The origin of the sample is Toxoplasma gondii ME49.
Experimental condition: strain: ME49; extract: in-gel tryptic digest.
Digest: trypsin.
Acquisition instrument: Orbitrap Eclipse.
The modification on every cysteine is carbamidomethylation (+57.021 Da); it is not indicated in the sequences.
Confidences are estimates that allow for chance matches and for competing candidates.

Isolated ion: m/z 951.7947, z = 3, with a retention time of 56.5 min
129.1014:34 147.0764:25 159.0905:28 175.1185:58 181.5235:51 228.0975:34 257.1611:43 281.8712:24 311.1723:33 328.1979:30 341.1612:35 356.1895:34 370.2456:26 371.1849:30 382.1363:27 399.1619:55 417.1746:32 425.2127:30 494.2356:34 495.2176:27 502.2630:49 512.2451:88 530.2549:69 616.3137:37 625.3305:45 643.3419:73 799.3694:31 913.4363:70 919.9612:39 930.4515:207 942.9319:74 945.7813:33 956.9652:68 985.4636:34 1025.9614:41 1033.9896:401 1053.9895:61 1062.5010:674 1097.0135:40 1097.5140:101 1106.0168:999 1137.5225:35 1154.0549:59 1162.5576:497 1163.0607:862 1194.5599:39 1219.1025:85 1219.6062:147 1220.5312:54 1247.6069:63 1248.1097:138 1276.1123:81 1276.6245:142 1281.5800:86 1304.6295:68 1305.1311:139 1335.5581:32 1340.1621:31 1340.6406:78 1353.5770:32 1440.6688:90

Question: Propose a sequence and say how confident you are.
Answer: SSAGGGLLSGPGSGATRPGGPSDWQAGNQAR, 99%

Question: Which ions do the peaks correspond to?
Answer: {"175.1185": "y(1)", "616.3137": "y(6)", "930.4515": "y(8)", "1440.6688": "y(14)", "913.4363": "y(18)++", "956.9652": "y(19)++", "985.4636": "y(20)++", "1033.9896": "y(21)++", "1062.5010": "y(22)++", "1106.0168": "y(23)++", "1162.5576": "y(24)++", "1219.1025": "y(25)++", "1247.6069": "y(26)++", "1276.1123": "y(27)++", "1340.1621": "y(29)++", "417.1746": "b(6)", "530.2549": "b(7)", "643.3419": "b(8)", "1053.9895": "y(22)-NH3++", "1097.0135": "y(23)-H2O++", "1097.5140": "y(23)-NH3++", "1154.0549": "y(24)-NH3++", "228.0975": "b(3)-H2O", "399.1619": "b(6)-H2O", "512.2451": "b(7)-H2O", "625.3305": "b(8)-H2O", "147.0764": "a(2)", "502.2630": "a(7)", "945.7813": "parent-H2O+++", "159.0905": "Imm-W", "1163.0607": "y(24)++ isotope", "1219.6062": "y(25)++ isotope", "1248.1097": "y(26)++ isotope", "1276.6245": "y(27)++ isotope"}

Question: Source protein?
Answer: Transcription factor s-ii (Tfiis), central domain-containing protein (TGME49_224660, S8GEU8), residues 700 to 730.